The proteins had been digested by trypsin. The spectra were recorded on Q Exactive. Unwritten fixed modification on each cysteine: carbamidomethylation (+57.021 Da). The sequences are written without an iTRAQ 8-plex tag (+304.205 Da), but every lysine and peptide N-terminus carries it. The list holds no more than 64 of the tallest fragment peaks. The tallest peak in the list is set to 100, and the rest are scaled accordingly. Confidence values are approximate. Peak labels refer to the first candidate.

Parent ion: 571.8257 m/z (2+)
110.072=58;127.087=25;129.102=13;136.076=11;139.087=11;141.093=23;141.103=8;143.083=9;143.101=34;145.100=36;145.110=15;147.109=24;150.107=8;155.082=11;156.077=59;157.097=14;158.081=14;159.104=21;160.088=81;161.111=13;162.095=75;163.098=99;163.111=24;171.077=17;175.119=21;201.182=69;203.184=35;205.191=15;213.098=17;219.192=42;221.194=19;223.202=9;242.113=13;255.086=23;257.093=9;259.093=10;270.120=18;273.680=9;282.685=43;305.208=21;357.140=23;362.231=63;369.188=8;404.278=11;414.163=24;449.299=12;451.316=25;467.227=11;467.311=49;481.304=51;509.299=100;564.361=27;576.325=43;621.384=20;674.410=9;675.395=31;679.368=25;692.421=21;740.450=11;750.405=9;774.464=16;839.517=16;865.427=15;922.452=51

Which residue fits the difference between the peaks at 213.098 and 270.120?
The observed gap, 57.022, agrees with the residue mass of glycine (G), 57.021.

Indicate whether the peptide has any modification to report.
No modifications to list.

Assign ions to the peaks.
{"y1+": 156.08, "y2+": 213.10, "y3+": 270.12, "y4+": 369.19, "b1+": 362.23, "b3+": 576.33, "b4+": 675.40, "b5+": 774.46, "imm(H)": 110.07}

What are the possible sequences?
GVDVVVGGH - firm

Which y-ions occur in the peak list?
y1, y2, y3 and y4.

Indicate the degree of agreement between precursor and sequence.
m/z calculated: 571.8272. Resulting error: -2.6 ppm.

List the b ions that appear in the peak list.
b1, b3, b4 and b5.